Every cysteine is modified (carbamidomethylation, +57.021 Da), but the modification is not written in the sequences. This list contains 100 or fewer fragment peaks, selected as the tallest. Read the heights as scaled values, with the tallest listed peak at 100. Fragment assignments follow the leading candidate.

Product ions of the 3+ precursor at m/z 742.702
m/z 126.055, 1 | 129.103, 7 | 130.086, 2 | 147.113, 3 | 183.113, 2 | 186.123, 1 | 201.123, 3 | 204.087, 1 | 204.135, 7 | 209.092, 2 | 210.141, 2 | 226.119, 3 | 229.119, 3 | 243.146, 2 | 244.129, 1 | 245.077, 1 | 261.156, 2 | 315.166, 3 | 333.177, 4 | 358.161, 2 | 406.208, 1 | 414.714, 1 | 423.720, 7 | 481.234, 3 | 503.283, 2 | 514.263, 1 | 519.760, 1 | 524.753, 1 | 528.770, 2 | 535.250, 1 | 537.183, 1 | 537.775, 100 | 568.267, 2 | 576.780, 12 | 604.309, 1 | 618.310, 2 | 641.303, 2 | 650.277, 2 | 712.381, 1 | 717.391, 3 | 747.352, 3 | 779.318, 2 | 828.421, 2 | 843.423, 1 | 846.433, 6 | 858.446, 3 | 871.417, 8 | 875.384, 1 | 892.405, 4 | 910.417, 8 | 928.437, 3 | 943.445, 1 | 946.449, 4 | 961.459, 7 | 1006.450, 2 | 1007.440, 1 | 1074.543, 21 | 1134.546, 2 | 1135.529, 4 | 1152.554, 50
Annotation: y1-H2O 129.103, y1-NH3 130.086, y1 147.113, DL-CO internal 201.123, DL internal 229.119, y2-H2O 243.146, y2-NH3 244.129, ED internal 245.077, y2 261.156, a3 315.166, DEI internal 358.161, NKY internal 406.208, y4 503.283, y8^2+ 519.760, b9-H2O^2+ 528.770, NKYE internal 535.250, YEDE internal 537.183, b9^2+ 537.775, y9-NH3^2+ 568.267, y9^2+ 576.780, y5 618.310, y6 747.352, y7-H2O 892.405, y7 910.417, b8-H2O 928.437, b8 946.449, b9 1074.543, y9-H2O 1134.546, y9-NH3 1135.529, y9 1152.554
Call: VQDLVEDFKNKYEDEINK
Probability: 99%
Modified residues: none
Calculated mass: 2225.0852 Da
Matched intensity: 76%
Cleavages seen: 9 of 17
Organism: Homo sapiens
Precursor neutral mass: 2225.084 Da

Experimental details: Taxonomy: Homo sapiens. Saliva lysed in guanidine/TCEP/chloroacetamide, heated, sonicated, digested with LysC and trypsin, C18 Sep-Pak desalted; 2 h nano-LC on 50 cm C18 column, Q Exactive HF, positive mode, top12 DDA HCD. The fragmentation method was HCD.